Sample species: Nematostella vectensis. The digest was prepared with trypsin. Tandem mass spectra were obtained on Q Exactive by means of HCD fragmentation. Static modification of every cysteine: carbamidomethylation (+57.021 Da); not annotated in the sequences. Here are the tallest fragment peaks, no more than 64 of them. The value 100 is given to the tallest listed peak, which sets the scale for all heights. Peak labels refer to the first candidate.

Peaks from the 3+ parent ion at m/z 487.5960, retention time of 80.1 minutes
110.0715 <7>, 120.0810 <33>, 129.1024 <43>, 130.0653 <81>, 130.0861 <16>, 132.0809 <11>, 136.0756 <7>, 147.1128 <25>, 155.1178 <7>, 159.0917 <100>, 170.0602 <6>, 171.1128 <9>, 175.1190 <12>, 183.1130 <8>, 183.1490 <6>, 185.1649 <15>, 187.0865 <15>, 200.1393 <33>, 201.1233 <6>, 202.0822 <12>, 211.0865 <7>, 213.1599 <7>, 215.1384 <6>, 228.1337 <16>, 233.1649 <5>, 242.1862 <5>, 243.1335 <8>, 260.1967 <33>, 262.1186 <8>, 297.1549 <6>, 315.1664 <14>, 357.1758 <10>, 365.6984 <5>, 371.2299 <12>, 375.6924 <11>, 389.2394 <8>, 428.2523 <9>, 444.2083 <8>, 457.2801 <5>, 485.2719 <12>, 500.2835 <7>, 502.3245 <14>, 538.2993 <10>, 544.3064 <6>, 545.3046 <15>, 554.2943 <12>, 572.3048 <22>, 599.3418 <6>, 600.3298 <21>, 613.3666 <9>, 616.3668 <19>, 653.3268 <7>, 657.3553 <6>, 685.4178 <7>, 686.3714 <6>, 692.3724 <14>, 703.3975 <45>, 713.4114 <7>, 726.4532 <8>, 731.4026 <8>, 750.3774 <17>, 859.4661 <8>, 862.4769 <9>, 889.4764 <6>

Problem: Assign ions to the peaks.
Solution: 147.1128: y1 +K, 260.1967: y2 +L, 389.2394: y3 +E, 502.3245: y4 +L, 616.3668: y5 +N, 703.3975: y6 +S, 889.4764: y7 +W, 200.1393: b2 +KA, 315.1664: b3 +D, 428.2523: b4 +I, 485.2719: b5 +G, 572.3048: b6 +S, 129.1024: y1-H2O, 130.0861: y1-NH3, 242.1862: y2-H2O, 371.2299: y3-H2O, 599.3418: y5-NH3, 686.3714: y6-NH3, 183.1130: b2-NH3, 297.1549: b3-H2O, 554.2943: b6-H2O, 457.2801: a5, 544.3064: a6, 171.1128: internal IG, 202.0822: internal SN, 215.1384: internal LE-CO, 228.1337: internal NL, 243.1335: internal LE, 357.1758: internal NLE, 444.2083: internal SNLE, 159.0917: Imm-W

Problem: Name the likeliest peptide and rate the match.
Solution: KADIGSWSNLELK
Conf.: 0.99
Alternatives: none found

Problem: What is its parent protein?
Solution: Cysteine and histidine-rich domain-containing protein 1 (NEMVEDRAFT_v1g102256, A7S2K5), residues 306 to 318.

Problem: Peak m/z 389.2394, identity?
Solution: What appears at m/z 389.2394 is y3, namely the last 3 residues (ELK), charge 1+.

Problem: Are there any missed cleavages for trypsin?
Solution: 1 found, after K1.

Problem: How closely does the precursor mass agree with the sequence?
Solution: We calculate m/z 487.5963, so the error is -0.6 ppm.